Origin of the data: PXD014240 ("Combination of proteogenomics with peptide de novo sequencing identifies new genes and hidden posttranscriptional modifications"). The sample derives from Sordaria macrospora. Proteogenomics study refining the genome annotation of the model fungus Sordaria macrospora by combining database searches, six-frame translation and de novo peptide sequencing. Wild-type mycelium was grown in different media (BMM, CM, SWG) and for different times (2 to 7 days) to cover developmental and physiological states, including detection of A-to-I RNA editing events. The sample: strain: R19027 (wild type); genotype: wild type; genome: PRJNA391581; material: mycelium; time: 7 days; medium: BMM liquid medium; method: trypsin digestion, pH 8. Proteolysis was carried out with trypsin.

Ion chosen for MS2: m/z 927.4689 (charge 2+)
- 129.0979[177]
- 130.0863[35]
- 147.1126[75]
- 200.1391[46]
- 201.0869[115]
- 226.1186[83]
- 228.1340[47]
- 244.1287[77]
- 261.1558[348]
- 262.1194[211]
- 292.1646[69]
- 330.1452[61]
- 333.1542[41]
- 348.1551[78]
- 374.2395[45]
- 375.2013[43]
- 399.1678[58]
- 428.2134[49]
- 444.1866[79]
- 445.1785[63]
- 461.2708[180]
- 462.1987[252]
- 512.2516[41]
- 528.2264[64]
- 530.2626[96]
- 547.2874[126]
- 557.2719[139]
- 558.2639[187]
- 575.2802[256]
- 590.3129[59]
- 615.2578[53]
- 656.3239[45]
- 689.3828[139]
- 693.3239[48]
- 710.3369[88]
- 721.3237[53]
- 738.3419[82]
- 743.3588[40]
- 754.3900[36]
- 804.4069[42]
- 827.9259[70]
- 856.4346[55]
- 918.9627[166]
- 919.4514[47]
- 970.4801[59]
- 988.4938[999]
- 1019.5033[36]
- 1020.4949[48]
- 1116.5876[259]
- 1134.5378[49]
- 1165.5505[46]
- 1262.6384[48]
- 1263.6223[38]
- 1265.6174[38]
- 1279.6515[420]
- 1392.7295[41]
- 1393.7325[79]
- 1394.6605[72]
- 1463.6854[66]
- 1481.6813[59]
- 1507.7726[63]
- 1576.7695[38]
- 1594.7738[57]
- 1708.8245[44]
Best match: EAFNIYKPSDVESINK 0.99
Theoretical neutral mass: 1852.9207 Da | Error: +1.4 ppm
Peak labels: y1 147.1126, y2 261.1558, y3 374.2395, y4 461.2708, y5 590.3129, y6 689.3828, y7 804.4069, y9 988.4938, y10 1116.5876, y11 1279.6515, y12 1392.7295, b2 201.0869, b3 348.1551, b4 462.1987, b5 575.2802, b6 738.3419, b10 1165.5505, y1-NH3 130.0863, y2-NH3 244.1287, y9-H2O 970.4801, b3-H2O 330.1452, b4-H2O 444.1866, b5-H2O 557.2719, b6-NH3 721.3237, a5 547.2874, int. NI-CO 200.1391, int. NI 228.1340, int. FN 262.1194, int. YK 292.1646, int. AFN 333.1542, int. FNI 375.2013, int. KPSD 428.2134, int. PSDVE 528.2264, int. PSDVES 615.2578